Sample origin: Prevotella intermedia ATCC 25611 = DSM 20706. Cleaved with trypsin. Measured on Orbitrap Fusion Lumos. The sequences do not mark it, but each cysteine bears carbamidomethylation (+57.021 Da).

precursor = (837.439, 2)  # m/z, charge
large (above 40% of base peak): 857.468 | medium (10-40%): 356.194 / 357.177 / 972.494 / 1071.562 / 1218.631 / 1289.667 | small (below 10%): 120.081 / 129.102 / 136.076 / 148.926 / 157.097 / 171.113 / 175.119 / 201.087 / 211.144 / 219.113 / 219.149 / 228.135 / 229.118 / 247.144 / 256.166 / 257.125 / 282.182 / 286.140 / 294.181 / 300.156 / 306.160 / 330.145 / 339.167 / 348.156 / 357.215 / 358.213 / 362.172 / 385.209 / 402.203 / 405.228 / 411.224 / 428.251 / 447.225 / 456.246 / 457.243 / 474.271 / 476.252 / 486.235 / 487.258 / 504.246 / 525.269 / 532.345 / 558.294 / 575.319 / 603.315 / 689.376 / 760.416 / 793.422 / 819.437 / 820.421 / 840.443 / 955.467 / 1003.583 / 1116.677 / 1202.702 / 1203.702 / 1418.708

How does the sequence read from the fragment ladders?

The precursor appears at m/z 837.439 with charge 2+; its neutral mass is 1672.863 Da.

Stepping through the y ions from the C-terminus, beginning from water plus a proton (19.018):
y1 175.119: +156.101 = R
y2 306.160: +131.041 = M
y3 405.228: +99.068 = V
y? 689.376: +284.148 = tentatively Q + R, order unknown
y? 760.416: +71.040 = A
y? 857.468: +97.052 = P
y? 972.494: +115.026 = D
y? 1071.562: +99.068 = V
y? 1218.631: +147.069 = F
y? 1289.667: +71.036 = A
y? 1418.708: +129.041 = E
Intact peptide (MH+) less the final y ion: 255.16 = tentatively R + V, order unknown

b ladder, read from the N-terminal end, beginning with a proton (1.007):
b? 157.097: +156.090 = tentatively R, or G + V, order unknown
b? 256.166: +99.069 = V
b? 385.209: +129.043 = E
b? 456.246: +71.037 = A
b? 603.315: +147.069 = F

From these steps alone: {156.090}VEAFVDPA{284.148}VMR.

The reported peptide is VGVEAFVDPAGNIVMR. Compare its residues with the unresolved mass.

Gap 156.090 -> VG (156.090)
Gap 284.148 -> GNI (284.148)
Whole peptide: calculated 1672.861 Da, measured 1672.863.

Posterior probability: 95%
Fragment assignments: y8+ 857.468, y9+ 972.494, y11+ 1218.631, y10+ 1071.562, y12+ 1289.667, internal-AGNI 356.194, internal-GVEA 357.177, y1+ 175.119, b2+ 157.097, internal-GVE 286.140, b3+ 256.166, b5+ 456.246, imm F 120.081, a2+ 129.102, internal-VE 229.118, y13+ 1418.708, y6+ 689.376, b4+ 385.209, y8-NH3+ 840.443, b6+ 603.315, internal-VEA 300.156, a6+ 575.319, internal-EA 201.087, internal-FV-CO 219.149, internal-VEAF 447.225, a5+ 428.251, y2+ 306.160, internal-EAF 348.156, y3+ 405.228, y7+ 760.416, internal-NI 228.135, internal-FVD 362.172, a4+ 357.215, y9-NH3+ 955.467, internal-AF 219.113, internal-FV 247.144, internal-EAF-H2O 330.145